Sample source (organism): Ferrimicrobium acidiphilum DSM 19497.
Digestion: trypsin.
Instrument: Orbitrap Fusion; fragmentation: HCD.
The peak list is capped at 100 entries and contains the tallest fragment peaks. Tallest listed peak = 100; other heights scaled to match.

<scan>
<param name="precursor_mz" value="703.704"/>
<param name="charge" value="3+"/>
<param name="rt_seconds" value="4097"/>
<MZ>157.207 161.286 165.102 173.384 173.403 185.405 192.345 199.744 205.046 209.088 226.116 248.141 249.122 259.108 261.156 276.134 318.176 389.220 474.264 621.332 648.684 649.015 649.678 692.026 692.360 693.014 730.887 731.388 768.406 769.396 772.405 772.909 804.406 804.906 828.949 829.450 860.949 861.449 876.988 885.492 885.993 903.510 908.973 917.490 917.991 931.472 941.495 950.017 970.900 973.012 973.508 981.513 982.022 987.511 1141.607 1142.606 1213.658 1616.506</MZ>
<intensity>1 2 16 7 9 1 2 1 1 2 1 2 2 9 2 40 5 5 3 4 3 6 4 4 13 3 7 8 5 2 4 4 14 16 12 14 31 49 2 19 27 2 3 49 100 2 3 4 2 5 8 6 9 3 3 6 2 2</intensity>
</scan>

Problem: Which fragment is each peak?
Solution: 261.156: y2, 318.176: y3, 474.264: y5, 621.332: y6, 768.406: y7, 931.472: y8, 1141.607: y10, 730.887: y12^2, 804.406: y13^2, 860.949: y14^2, 917.490: y15^2, 981.513: y16^2, 276.134: b2, 389.220: b3, 772.405: y13-CH4SO^2, 828.949: y14-CH4SO^2, 885.492: y15-CH4SO^2, 908.973: y15-NH3^2, 259.108: b2-NH3, 248.141: a2, 731.388: y12^2 iso1, 772.909: y13-CH4SO^2 iso1, 804.906: y13^2 iso1, 829.450: y14-CH4SO^2 iso1, 861.449: y14^2 iso1, 885.993: y15-CH4SO^2 iso1, 917.991: y15^2 iso1, 982.022: y16^2 iso1

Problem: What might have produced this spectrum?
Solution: {"FQILM(ox)YRPLYFFGVGNK": 0.99}

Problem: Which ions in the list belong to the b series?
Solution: b2 and b3.

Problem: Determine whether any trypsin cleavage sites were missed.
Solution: None were missed.

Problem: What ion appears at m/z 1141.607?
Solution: That peak, m/z 1141.607, is y10: the last 10 residues (PLYFFGVGNK), charge 1+.